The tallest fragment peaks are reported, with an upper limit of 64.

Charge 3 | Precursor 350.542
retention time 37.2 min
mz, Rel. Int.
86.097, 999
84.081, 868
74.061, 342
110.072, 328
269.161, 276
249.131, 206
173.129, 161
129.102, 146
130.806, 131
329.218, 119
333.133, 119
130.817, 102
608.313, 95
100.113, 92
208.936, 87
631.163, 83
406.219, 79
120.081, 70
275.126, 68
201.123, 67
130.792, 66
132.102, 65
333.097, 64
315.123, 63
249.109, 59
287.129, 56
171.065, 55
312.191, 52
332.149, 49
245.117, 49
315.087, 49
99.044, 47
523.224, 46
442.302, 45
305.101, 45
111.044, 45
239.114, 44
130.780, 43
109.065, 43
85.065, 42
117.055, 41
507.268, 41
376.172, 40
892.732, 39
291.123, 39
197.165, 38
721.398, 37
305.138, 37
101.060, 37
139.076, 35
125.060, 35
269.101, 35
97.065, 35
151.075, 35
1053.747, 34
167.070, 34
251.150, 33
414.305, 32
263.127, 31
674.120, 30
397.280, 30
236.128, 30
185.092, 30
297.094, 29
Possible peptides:
- KSLITTHHL (99%)
Chemical formula: C47H80N14O13 | Matched intensity: 55% | Bonds covered: 6 of 8 | Protein's organism: Homo sapiens | Measured neutral mass: 1048.604 Da | Stretches of unproven order: K1-L3
Fragment assignments:
ion	m/z
immonium T	74.061
immonium K-NH3	84.081
immonium L/I	86.097
immonium H	110.072
y1	132.102
y2-H2O	251.150
y2	269.161
b3-NH3	312.191
b3	329.218
THH internal	376.172
y3	406.219
a4	414.305
b4	442.302
y4	507.268
y5	608.313
y6	721.398

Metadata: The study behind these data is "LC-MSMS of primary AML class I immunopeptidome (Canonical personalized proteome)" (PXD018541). The origin of the sample is Homo sapiens. Sample details: material: leukemic blasts; clinical group: acute myeloid leukemia; extract: MHC class I peptides. Protease digestion: not performed. MS/MS acquired on Q Exactive HF.